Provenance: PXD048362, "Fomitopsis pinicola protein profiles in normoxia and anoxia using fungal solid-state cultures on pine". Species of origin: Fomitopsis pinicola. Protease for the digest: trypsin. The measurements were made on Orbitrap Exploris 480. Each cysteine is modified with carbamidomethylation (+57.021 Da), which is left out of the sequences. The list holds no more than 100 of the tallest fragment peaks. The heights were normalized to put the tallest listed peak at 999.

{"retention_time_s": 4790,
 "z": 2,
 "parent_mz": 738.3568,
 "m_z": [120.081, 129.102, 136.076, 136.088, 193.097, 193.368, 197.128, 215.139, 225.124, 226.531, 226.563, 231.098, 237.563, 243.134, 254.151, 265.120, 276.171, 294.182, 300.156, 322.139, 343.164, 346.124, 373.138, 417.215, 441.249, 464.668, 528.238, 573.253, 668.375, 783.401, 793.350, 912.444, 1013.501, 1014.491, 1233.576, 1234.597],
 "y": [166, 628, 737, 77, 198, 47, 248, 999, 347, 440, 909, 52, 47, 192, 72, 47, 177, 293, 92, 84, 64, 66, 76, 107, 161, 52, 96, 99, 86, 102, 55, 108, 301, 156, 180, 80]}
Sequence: ELGYTEDQVFKF
Certainty: confident
Alternatives: n/a
Mods: none | Molecular formula: C69H98N14O22 | Theoretical neutral mass: 1474.6980 Da | Error: +0.7 ppm | Explained intensity: 55% | Bonds covered: 8 of 11
Explained peaks: {"y2+": 294.18, "y3+": 441.25, "y5+": 668.38, "y6+": 783.40, "y7+": 912.44, "y8+": 1013.50, "y10+": 1233.58, "b2+": 243.13, "b3+": 300.16, "y2-H2O+": 276.17, "b2-H2O+": 225.12, "a2+": 215.14, "internal-TE": 231.10, "internal-YT": 265.12, "internal-GYT": 322.14, "internal-TED": 346.12, "Imm-F": 120.08, "Imm-Y": 136.08}